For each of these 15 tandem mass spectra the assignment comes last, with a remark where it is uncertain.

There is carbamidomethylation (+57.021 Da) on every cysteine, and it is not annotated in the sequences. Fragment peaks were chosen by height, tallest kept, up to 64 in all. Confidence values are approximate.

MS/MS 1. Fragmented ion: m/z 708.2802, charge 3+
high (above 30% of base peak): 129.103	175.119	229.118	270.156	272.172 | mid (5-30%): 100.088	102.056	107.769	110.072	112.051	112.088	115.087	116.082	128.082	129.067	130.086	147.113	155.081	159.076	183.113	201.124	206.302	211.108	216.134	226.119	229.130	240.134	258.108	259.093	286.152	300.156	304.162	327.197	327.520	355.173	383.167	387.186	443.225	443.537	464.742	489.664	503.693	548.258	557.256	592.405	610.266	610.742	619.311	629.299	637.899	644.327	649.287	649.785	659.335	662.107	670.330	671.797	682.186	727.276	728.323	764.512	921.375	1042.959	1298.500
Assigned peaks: nothing assigned
Possible identities: no reliable match
Measured neutral mass: 2121.819 Da

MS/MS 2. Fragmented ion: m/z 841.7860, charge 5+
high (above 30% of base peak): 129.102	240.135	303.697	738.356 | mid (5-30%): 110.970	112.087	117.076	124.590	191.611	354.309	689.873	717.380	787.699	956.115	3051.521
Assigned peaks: nothing assigned
Possible identities: unassigned
Measured neutral mass: 4203.894 Da

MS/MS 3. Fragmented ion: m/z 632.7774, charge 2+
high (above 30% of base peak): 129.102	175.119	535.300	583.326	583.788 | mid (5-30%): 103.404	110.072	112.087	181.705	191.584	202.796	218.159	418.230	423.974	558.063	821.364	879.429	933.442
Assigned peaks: nothing assigned
Possible identities: unidentified
Measured neutral mass: 1263.540 Da

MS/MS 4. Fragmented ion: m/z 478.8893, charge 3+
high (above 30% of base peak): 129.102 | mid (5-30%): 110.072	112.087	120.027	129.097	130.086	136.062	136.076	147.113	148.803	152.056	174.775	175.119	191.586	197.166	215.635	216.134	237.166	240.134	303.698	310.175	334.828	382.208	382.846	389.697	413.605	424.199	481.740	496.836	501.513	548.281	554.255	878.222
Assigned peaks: nothing assigned
Possible identities: no confident match
Measured neutral mass: 1433.646 Da

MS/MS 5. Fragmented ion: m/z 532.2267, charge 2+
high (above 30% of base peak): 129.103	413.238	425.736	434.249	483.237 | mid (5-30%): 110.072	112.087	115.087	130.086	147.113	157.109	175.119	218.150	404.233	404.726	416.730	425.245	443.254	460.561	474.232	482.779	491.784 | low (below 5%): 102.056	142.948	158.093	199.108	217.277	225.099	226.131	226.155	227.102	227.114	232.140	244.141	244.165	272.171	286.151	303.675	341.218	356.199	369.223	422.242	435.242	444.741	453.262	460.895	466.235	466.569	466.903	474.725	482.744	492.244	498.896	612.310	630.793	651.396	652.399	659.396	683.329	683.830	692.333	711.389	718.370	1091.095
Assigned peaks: nothing assigned
Possible identities: unassigned
Measured neutral mass: 1062.439 Da

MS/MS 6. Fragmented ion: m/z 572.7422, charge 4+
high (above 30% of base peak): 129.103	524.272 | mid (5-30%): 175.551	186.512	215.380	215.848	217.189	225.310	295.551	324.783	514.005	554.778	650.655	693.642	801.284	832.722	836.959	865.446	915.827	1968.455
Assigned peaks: nothing assigned
Possible identities: unknown
Measured neutral mass: 2286.940 Da

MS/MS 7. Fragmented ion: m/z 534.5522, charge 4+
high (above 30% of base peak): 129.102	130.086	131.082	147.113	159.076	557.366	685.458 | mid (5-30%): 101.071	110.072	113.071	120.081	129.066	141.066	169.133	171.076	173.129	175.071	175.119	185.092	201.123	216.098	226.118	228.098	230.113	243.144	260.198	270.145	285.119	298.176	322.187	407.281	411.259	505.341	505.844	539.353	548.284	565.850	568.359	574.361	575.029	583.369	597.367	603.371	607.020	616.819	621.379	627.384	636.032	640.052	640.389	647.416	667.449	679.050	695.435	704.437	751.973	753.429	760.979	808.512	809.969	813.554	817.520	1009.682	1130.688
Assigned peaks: 147.11 (y1), 260.20 (y2), 557.37 (y5), 685.46 (y6), 813.55 (y7), 407.28 (y7++), 1009.68 (y9), 505.34 (y9++), 753.43 (y13++), 809.97 (y14++), 607.02 (y16+++), 636.03 (y17+++), 159.08 (b2), 230.11 (b3), 129.10 (y1-H2O), 130.09 (y1-NH3), 539.35 (y5-H2O), 667.45 (y6-H2O), 583.37 (y11-H3PO4++), 647.42 (y12-H3PO4++), 704.44 (y13-H3PO4++), 760.98 (y14-H3PO4++), 817.52 (y15-H3PO4++), 141.07 (b2-H2O), 131.08 (a2), 101.07 (internal GA-CO), 129.07 (internal GA), 173.13 (internal SL-CO), 175.07 (internal SS), 185.09 (internal PS), 201.12 (internal SL), 216.10 (internal GAS), 243.14 (internal NK), 298.18 (internal PSL), 411.26 (internal PSLL), 505.84 (y9++ isotope)
Possible identities:
  TGASSLLNKSS[Phospho]PVKKPSLLK: fair, 75%
  TGASSLLNKS[Phospho]SPVKKPSLLK: speculative, 25%
Protein: Germinal-center associated nuclear protein (MCM3AP, O60318)
Residues: 547-566
Measured neutral mass: 2134.180 Da

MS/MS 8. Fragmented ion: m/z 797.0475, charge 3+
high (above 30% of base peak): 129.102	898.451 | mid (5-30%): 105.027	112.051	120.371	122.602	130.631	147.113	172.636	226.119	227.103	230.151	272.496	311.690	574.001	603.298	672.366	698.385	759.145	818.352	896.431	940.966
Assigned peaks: nothing assigned
Possible identities: no peptide assigned
Measured neutral mass: 2388.121 Da

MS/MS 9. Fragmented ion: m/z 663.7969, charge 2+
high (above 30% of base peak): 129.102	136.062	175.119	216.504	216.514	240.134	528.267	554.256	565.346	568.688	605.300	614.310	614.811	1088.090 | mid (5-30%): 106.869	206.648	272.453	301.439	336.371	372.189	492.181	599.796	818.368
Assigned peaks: nothing assigned
Possible identities: no peptide assigned
Measured neutral mass: 1325.579 Da

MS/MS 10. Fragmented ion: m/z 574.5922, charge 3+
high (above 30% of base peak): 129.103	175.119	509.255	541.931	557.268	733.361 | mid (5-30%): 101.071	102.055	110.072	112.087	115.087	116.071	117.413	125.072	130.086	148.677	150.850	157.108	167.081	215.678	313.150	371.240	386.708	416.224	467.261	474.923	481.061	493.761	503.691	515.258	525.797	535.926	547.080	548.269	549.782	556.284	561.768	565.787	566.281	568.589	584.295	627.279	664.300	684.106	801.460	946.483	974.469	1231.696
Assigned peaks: nothing assigned
Possible identities: not identified
Measured neutral mass: 1720.755 Da

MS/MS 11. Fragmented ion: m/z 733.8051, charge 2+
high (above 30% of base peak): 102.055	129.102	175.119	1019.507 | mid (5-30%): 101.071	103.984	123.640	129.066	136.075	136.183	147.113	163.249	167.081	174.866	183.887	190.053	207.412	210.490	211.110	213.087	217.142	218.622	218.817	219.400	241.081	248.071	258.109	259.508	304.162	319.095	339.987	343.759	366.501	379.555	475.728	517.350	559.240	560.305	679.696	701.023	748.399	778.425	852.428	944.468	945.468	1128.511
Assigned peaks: nothing assigned
Possible identities: not identified
Measured neutral mass: 1465.596 Da

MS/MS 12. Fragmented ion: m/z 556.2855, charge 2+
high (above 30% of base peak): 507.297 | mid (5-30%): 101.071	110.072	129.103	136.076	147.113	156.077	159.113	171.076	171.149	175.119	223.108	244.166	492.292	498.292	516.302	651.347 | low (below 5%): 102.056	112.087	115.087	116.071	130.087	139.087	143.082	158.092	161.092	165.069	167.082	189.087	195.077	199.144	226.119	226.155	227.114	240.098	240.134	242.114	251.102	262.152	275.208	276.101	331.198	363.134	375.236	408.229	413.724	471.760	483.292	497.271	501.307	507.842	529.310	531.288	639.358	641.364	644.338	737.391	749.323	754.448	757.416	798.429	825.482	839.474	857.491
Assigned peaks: 175.12 (y1), 262.15 (y2), 375.24 (y3), 199.14 (b2), 158.09 (y1-NH3), 531.29 (y5-H3PO4), 408.23 (y7-H3PO4++), 639.36 (b6-H3PO4), 839.47 (b8-H3PO4), 171.15 (a2), 507.30 (precursor-H3PO4++), 101.07 (imm. Q), 112.09 (imm. R-NH3)
Possible identities:
  VVQRSS[Phospho]LSR: tentative, 55%
  VVQRS[Phospho]SLSR: tentative, 45%
Protein: Eukaryotic translation initiation factor 4 gamma 1 (EIF4G1, Q04637)
Residues: 1140-1148
Measured neutral mass: 1110.556 Da

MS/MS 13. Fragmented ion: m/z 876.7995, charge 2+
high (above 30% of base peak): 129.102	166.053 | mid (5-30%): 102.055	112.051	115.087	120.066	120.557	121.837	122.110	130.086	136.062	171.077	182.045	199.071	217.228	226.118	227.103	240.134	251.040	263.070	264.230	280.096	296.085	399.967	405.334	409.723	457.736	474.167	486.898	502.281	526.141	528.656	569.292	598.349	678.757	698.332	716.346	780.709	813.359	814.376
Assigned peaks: nothing assigned
Possible identities: no confident match
Measured neutral mass: 1751.584 Da

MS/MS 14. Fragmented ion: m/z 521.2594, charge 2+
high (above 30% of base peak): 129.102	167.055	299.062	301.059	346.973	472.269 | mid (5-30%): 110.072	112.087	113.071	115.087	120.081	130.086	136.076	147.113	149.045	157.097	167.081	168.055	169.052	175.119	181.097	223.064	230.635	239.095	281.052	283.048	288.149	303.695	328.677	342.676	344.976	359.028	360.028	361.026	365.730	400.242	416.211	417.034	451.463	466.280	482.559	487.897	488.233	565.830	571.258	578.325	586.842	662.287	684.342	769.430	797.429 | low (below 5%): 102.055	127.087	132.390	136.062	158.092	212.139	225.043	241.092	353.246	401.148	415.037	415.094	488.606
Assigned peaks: nothing assigned
Possible identities: unassigned
Measured neutral mass: 1040.504 Da

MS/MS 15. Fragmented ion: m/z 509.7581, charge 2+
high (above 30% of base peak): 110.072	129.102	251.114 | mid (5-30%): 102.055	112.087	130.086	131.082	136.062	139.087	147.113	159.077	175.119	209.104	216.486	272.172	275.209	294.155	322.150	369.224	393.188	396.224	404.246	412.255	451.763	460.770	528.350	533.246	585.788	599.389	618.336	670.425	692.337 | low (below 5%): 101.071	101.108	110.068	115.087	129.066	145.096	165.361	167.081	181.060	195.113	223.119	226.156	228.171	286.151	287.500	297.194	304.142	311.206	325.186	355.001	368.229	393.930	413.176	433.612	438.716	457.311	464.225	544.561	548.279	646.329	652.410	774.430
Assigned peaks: nothing assigned
Possible identities: unidentified
Measured neutral mass: 1017.502 Da

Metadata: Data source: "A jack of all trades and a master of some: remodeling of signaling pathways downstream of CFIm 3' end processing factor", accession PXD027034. Sample species: Homo sapiens. The mass spectrometer was Q Exactive HF.